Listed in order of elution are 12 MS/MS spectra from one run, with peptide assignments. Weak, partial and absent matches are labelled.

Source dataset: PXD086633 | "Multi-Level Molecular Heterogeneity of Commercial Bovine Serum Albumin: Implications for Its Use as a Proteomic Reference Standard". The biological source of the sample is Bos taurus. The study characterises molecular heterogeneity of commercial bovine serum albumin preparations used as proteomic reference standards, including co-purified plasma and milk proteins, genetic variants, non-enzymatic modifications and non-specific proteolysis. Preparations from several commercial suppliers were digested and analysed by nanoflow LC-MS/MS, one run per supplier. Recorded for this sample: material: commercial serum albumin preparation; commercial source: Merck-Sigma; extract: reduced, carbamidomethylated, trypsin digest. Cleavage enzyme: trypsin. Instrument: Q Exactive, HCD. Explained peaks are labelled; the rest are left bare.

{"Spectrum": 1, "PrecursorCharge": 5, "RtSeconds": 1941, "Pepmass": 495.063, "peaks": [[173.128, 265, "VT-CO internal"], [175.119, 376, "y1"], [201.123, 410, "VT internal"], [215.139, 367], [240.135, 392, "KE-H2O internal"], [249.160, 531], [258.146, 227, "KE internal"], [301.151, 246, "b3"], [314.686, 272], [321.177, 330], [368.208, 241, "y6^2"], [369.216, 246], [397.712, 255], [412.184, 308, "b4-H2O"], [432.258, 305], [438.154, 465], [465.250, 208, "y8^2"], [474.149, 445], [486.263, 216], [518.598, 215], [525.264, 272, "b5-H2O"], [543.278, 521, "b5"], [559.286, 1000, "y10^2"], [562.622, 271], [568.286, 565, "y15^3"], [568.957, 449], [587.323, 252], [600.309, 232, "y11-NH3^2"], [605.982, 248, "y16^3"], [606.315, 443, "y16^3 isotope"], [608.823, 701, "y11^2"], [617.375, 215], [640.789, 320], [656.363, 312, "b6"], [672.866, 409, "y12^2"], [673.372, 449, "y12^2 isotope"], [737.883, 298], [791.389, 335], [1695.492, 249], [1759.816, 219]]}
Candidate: GDKELLIDNEKVTSGHTTTTRR - strong
Chemical formula: C102H175N33O38
Backbone bonds with an ion: 10 of 21
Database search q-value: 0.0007
From protein: Fibrinogen alpha chain (FGA, P02672)
Stretches of unproven order: G1-K3, E4-L5, D8-E10, T13-S14, G15-H16, T17-R21

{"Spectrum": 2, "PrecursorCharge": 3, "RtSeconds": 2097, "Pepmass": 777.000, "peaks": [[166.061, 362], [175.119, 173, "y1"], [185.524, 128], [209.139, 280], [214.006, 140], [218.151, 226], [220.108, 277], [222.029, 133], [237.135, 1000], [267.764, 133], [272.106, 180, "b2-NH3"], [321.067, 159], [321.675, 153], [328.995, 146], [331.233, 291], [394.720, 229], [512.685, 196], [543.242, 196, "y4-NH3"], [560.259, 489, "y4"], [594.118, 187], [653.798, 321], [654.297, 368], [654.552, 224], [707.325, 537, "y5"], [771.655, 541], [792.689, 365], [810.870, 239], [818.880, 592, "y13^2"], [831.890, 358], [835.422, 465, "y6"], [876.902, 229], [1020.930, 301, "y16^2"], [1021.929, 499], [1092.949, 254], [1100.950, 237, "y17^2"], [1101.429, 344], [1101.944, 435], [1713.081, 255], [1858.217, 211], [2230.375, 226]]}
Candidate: KC(+57.02)C(+57.02)EDGMRDNPMKFPC(+57.02)QR - strong
Chemical formula: C92H149N31O30S5
Backbone bonds with an ion: 7 of 17
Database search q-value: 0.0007
Stretches of unproven order: C3-D5, G6-M12, P15-Q17

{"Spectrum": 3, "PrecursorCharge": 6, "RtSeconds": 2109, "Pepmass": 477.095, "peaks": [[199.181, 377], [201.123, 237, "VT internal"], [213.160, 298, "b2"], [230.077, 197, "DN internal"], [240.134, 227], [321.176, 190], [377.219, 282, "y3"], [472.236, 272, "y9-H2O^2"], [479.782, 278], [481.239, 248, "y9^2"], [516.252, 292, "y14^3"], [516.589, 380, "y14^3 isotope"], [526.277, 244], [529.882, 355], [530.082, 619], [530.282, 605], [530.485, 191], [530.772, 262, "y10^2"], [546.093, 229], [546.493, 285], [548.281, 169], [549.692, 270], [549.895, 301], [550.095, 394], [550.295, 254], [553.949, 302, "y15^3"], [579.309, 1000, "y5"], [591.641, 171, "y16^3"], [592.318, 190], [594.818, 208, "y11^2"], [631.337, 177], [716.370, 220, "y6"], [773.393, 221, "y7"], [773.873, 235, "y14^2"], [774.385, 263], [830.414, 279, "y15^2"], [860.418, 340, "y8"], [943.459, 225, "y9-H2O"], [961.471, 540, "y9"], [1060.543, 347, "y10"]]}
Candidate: LVTTKGDKELLIDNEKVTSGHTTTTR - strong
Chemical formula: C121H209N35O44
Backbone bonds with an ion: 12 of 25
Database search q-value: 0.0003
From protein: Fibrinogen alpha chain (FGA, P02672)
Stretches of unproven order: L1-V2, T3-L10, D13-E15, T24-R26

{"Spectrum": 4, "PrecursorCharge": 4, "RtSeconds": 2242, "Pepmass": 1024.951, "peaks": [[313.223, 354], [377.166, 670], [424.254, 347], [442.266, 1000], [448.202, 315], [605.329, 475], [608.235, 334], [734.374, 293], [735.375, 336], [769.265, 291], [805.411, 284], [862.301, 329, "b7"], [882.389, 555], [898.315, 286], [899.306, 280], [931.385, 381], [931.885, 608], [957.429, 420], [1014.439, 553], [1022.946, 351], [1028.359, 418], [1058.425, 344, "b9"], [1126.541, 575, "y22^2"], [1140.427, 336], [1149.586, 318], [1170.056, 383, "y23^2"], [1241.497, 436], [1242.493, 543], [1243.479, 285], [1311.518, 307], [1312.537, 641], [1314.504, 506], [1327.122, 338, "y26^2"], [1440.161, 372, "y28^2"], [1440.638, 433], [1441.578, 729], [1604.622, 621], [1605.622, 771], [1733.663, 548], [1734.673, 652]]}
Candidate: VPTDEC(+57.02)C(+57.02)PVC(+57.02)PEGQESPTDQETTGVEGPKGDTGPRGPR - weak

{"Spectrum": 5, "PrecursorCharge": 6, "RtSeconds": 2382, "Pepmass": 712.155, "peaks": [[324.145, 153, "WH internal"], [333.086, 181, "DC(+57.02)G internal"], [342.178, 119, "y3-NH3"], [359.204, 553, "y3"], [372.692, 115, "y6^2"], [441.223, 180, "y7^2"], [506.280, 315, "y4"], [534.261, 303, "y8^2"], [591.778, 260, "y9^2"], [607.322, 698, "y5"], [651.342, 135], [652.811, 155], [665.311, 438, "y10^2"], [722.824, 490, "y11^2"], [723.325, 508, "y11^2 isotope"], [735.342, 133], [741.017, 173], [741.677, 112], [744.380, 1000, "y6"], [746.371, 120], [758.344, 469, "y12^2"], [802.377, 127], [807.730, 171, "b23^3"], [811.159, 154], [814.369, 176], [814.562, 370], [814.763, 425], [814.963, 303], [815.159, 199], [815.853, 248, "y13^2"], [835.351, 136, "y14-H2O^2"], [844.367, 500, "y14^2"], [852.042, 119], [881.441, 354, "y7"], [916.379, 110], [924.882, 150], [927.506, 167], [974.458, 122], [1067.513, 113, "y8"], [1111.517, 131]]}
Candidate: TVTNADGRTETTKEVVKSEDGSDC(+57.02)GDADFDWHHTFPSR - strong
Chemical formula: C178H267N53O68S
Backbone bonds with an ion: 13 of 37
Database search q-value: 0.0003
From protein: Fibrinogen alpha chain (FGA, P02672)
Stretches of unproven order: T1-D23, P36-R38

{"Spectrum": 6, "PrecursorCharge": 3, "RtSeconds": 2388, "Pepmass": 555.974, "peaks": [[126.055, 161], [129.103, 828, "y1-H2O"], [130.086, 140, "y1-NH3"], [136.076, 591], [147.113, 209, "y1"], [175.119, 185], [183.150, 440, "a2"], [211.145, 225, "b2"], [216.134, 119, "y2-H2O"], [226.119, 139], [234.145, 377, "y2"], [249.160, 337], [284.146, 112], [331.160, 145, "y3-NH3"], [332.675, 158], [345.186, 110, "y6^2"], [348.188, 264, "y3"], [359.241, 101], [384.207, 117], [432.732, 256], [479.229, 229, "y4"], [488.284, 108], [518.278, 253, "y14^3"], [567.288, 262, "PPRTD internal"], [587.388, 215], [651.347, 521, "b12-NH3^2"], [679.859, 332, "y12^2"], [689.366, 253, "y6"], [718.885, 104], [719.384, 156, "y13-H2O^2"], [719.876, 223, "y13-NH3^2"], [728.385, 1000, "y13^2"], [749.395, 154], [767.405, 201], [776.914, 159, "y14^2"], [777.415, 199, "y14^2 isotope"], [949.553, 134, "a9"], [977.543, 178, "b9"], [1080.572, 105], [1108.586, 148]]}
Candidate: IPPPRTDISPLMNSK - very strong
Chemical formula: C73H124N20O22S
Backbone bonds with an ion: 8 of 14
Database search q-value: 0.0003
From protein: Serglycin (SRGN, A0AAF6DMB7)
Stretches of unproven order: P4-S9, P10-L11

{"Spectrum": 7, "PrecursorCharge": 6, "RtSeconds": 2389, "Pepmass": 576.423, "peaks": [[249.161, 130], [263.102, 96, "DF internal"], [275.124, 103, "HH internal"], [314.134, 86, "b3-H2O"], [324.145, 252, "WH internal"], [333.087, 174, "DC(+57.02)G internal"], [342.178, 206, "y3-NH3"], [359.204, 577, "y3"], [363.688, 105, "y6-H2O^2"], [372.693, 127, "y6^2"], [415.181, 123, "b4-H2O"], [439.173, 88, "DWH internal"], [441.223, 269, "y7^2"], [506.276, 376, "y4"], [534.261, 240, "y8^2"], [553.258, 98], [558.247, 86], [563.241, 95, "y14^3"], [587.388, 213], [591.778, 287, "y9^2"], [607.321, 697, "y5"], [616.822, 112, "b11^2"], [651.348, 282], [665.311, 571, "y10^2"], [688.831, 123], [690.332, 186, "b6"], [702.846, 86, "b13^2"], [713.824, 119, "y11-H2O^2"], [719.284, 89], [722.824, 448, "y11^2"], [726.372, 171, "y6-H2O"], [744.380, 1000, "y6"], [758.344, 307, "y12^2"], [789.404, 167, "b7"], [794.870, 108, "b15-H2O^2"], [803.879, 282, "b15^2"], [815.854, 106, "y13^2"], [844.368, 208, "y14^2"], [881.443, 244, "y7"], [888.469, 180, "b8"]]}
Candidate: TETTKEVVKSEDGSDC(+57.02)GDADFDWHHTFPSR - very strong
Chemical formula: C146H213N41O55S
Backbone bonds with an ion: 18 of 29
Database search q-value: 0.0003
From protein: Fibrinogen alpha chain (FGA, P02672)
Stretches of unproven order: T1-E6, K9-E11, D12-G13, S14-D15, P28-R30

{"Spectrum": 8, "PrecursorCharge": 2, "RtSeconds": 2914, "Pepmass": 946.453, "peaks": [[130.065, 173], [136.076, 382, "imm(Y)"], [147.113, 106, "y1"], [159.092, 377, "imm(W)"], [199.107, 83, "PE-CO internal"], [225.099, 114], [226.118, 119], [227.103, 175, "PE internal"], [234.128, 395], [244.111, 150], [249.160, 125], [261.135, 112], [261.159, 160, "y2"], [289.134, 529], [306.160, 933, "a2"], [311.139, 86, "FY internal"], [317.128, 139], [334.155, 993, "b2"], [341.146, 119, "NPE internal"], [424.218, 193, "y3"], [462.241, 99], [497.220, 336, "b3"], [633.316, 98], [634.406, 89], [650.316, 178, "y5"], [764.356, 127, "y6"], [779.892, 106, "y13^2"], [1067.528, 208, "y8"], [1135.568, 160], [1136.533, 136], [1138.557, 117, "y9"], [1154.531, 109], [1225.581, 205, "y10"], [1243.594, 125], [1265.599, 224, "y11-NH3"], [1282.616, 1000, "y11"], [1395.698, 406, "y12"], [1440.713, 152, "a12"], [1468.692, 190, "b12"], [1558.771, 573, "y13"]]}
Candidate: WFYIGSAFRNPEYNK - strong
Chemical formula: C91H122N22O23
Backbone bonds with an ion: 11 of 14
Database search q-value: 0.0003
Stretches of unproven order: W1-F2, F8-R9, P11-E12

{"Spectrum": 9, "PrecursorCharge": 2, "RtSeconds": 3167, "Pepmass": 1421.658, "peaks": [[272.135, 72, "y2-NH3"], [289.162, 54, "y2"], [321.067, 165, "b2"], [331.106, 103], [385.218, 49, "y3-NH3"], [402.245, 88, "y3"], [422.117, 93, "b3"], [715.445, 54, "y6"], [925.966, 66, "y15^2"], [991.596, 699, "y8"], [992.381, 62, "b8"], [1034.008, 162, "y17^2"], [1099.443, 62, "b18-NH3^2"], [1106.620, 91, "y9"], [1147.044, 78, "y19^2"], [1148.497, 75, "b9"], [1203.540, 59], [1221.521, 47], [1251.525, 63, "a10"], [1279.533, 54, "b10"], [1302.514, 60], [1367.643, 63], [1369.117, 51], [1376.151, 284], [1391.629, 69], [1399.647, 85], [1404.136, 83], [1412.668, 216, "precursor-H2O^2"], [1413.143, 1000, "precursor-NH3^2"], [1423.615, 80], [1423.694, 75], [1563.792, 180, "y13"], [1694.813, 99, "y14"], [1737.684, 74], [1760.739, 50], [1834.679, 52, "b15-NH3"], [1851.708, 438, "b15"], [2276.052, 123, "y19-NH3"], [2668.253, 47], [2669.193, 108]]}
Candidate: C(+57.02)C(+57.02)TKPESERMPC(+57.02)AEDYLSLILNR - very strong
Chemical formula: C117H192N34O40S4
Backbone bonds with an ion: 12 of 22
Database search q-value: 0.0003
From protein: Albumin (ALB, B0JYQ0)
Stretches of unproven order: P5-E6, S7-E8, P11-E14, Y16-L17, S18-I20, N22-R23

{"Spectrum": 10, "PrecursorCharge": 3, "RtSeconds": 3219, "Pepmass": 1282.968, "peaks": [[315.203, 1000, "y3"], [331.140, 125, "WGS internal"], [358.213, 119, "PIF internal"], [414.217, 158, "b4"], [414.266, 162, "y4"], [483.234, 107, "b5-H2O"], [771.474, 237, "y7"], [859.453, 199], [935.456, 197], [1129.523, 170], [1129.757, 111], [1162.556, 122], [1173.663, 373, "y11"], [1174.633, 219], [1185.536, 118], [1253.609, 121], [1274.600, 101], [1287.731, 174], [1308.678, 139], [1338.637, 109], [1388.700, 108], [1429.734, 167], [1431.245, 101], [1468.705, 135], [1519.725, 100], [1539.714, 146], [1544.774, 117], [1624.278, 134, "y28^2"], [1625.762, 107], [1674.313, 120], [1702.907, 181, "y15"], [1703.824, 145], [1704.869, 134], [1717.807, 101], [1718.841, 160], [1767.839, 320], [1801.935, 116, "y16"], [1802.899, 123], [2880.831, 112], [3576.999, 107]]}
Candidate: GIWGSVC(+57.02)DDGWAKKEEQVVC(+57.02)QQLGC(+57.02)GKPIFVPAK - weak

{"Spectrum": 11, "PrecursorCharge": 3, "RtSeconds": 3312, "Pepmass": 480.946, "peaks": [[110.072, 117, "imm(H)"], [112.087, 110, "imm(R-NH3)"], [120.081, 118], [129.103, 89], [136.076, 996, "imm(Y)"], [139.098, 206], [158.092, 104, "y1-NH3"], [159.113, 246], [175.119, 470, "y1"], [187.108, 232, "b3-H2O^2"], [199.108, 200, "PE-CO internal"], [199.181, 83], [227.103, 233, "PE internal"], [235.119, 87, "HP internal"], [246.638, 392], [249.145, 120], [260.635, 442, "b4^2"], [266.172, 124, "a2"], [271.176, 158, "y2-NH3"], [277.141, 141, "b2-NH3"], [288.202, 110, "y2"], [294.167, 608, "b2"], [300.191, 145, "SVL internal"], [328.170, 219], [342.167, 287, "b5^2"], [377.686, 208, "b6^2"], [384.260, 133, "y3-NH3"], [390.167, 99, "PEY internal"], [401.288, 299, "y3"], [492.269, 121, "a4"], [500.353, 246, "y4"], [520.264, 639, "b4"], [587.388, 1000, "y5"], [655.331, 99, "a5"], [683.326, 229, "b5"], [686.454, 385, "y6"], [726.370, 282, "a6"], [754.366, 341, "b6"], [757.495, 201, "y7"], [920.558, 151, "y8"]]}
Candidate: RHPEYAVSVLLR via the M+1 peak - strong
Chemical formula: C65H106N20O17
Backbone bonds with an ion: 9 of 11
Stretches of unproven order: R1-H2, P3-E4

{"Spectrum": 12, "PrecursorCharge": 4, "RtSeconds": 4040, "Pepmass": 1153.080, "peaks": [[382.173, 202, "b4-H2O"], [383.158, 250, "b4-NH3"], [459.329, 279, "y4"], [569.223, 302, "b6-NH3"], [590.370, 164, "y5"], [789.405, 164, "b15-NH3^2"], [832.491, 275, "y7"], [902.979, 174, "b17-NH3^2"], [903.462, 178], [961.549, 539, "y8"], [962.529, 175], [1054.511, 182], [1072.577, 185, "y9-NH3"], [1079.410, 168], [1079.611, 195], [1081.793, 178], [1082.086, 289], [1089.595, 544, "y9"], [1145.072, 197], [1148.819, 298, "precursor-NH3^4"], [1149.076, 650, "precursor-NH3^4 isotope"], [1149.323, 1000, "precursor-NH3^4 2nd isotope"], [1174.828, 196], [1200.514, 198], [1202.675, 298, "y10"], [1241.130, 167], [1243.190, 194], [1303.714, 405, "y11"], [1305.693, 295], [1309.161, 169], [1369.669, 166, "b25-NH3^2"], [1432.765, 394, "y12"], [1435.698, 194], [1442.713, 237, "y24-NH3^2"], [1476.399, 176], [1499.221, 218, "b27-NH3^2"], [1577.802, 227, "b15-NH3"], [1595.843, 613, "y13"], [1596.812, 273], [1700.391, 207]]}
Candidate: QGVDADINGLRQVLDNLTMEKSDLEMQYETLQEELMALKK - weak